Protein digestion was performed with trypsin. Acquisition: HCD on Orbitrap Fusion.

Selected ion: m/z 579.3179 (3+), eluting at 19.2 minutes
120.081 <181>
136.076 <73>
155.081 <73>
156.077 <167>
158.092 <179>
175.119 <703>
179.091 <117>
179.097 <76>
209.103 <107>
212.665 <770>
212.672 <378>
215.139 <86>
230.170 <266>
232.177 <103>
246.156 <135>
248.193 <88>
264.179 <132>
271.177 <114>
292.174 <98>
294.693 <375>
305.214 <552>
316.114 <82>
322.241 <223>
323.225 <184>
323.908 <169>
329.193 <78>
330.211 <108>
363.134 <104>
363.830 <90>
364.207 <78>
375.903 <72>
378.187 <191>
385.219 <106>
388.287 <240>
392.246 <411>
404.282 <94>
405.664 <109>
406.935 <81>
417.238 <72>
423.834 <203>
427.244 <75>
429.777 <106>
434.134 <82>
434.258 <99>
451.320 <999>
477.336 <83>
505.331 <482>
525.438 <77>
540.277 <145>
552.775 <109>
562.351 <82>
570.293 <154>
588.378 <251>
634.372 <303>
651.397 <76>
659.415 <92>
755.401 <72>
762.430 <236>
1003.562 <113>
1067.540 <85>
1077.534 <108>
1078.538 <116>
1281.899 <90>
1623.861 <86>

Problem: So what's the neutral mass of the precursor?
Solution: From (m/z − 1.00728) × 3 we get 1734.932 Da.

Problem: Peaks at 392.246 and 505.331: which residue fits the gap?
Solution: The two peaks differ by 113.085; this matches leucine or isoleucine (L/I), residue mass 113.084.

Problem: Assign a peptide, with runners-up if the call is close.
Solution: [TMTpro]-SIEQAEDAHK[TMTpro], 0.99

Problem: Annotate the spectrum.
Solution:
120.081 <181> [n/a]
136.076 <73> [n/a]
155.081 <73> [n/a]
156.077 <167> [n/a]
158.092 <179> [n/a]
175.119 <703> [n/a]
179.091 <117> [n/a]
179.097 <76> [n/a]
209.103 <107> [n/a]
212.665 <770> [n/a]
212.672 <378> [n/a]
215.139 <86> [n/a]
230.170 <266> [n/a]
232.177 <103> [n/a]
246.156 <135> [n/a]
248.193 <88> [n/a]
264.179 <132> [n/a]
271.177 <114> [n/a]
292.174 <98> [n/a]
294.693 <375> [y2++]
305.214 <552> [whole tag]
316.114 <82> [internal-AED]
322.241 <223> [n/a]
323.225 <184> [n/a]
323.908 <169> [n/a]
329.193 <78> [n/a]
330.211 <108> [y3++]
363.134 <104> [n/a]
363.830 <90> [n/a]
364.207 <78> [n/a]
375.903 <72> [n/a]
378.187 <191> [n/a]
385.219 <106> [n/a]
388.287 <240> [n/a]
392.246 <411> [b1]
404.282 <94> [n/a]
405.664 <109> [n/a]
406.935 <81> [n/a]
417.238 <72> [n/a]
423.834 <203> [n/a]
427.244 <75> [n/a]
429.777 <106> [n/a]
434.134 <82> [n/a]
434.258 <99> [n/a]
451.320 <999> [y1]
477.336 <83> [a2]
505.331 <482> [b2]
525.438 <77> [n/a]
540.277 <145> [n/a]
552.775 <109> [n/a]
562.351 <82> [n/a]
570.293 <154> [n/a]
588.378 <251> [y2]
634.372 <303> [b3]
651.397 <76> [n/a]
659.415 <92> [y3]
755.401 <72> [n/a]
762.430 <236> [b4]
1003.562 <113> [n/a]
1067.540 <85> [n/a]
1077.534 <108> [b7]
1078.538 <116> [b7 isotope]
1281.899 <90> [n/a]
1623.861 <86> [n/a]